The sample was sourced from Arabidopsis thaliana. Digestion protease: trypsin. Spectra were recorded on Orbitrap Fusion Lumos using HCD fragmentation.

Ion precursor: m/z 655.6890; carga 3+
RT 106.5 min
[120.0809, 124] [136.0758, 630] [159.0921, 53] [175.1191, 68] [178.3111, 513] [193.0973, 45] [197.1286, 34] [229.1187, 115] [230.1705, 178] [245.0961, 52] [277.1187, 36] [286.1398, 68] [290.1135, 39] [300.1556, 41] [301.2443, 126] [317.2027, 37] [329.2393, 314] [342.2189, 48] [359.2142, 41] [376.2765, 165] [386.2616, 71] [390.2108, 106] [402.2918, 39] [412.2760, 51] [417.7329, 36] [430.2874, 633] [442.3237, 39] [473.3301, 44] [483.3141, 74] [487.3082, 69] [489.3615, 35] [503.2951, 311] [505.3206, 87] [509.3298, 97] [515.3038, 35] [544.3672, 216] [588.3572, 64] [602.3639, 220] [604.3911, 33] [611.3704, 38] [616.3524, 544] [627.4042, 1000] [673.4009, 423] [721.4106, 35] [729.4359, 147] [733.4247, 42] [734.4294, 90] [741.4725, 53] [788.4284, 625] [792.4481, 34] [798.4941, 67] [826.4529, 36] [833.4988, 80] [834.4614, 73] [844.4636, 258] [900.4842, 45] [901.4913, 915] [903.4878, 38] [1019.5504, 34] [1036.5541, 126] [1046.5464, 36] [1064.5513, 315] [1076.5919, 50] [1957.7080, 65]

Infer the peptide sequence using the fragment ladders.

The precursor at m/z 655.6890, charge 3+, has a neutral mass of 1964.045 Da.

The y ladder begins at 19.018 (water plus a proton) and is read from the C-terminus:
y1 175.1191: +156.1013 = R
y3 390.2108: +215.0917 = a gap consistent with N + T, or Q + S
y4 503.2951: +113.0843 = L/I
y5 602.3639: +99.0688 = V
y6 673.4009: +71.0370 = A
y7 788.4284: +115.0275 = D
Difference between MH+ and the last y ion: 1176.62 = a gap, not read here

b ladder as read from the N-terminus, with a proton (1.007) as the base:
b1 317.2027: +316.1954 = S with the terminal +229.16
b2 430.2874: +113.0847 = L/I
b3 487.3082: +57.0208 = G
b4 616.3524: +129.0442 = E
b5 729.4359: +113.0835 = L/I
b6 844.4636: +115.0277 = D
b7 901.4913: +57.0277 = G
b8 1064.5513: +163.0600 = Y

Given the precursor mass, the b ion at 1064.5513 and the y ion at 788.4284 break bonds that are 113.08 apart: L/I

Result: (+229.16)-SLGELDGYLDAVL[215.0917 Da]R, incomplete where a mass is shown. L stands for leucine or isoleucine, which have the same mass.

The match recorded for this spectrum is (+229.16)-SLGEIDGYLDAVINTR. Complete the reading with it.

215.0917 = NT (calculated 215.091)
The whole peptide comes to 1964.042 Da, against 1964.045 measured.

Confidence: 0.99
Labelled peaks: 175.1191 = y1, 390.2108 = y3, 503.2951 = y4, 602.3639 = y5, 673.4009 = y6, 788.4284 = y7, 317.2027 = b1, 430.2874 = b2, 487.3082 = b3, 616.3524 = b4, 729.4359 = b5, 844.4636 = b6, 901.4913 = b7, 1064.5513 = b8, 412.2760 = b2-H2O, 826.4529 = b6-H2O, 1046.5464 = b8-H2O, 402.2918 = a2, 588.3572 = a4, 1036.5541 = a8, 229.1187 = ID internal, 286.1398 = IDG internal, 300.1556 = LGE internal, 136.0758 = immonium Y, 230.1705 = cleaved tag